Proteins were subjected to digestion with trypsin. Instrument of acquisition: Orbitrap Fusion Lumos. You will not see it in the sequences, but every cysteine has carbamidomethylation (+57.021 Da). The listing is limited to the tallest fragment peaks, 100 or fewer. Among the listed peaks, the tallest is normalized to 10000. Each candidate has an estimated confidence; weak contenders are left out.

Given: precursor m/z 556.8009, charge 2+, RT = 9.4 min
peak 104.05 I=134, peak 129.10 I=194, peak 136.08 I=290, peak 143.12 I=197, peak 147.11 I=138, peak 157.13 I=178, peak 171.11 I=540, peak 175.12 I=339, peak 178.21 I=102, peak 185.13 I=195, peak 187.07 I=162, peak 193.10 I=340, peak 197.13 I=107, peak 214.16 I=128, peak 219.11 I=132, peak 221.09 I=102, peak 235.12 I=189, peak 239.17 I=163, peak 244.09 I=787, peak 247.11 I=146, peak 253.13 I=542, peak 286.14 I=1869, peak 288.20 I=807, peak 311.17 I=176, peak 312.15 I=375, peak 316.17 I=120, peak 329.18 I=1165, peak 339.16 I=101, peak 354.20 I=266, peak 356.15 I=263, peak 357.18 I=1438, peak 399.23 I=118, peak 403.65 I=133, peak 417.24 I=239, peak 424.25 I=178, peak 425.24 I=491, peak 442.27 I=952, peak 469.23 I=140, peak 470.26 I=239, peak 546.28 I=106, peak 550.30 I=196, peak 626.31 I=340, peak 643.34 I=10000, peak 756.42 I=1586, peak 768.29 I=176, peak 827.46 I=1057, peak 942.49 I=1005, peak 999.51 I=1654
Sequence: LGDALPEEIR (secure)
Modified residues: none | Chemical formula: C48H81N13O17 | Theoretical neutral mass: 1111.5873 Da | Share of listed intensity explained: 84% | Order not fixed by the main ion series: none
Peak identities:
y5 643.34
b3 286.14
y9 999.51
y6 756.42
b4 357.18
a4 329.18
y7 827.46
y8 942.49
a5 442.27
y2 288.20
int GDA 244.09
b2 171.11
y5-NH3 626.31
y1 175.12
int PEE 356.15
y3 417.24
b5 470.26
a2 143.12
int AL 185.13
int AL-CO 157.13
int DA 187.07
int LPEE 469.23
y4 546.28
b4-H2O 339.16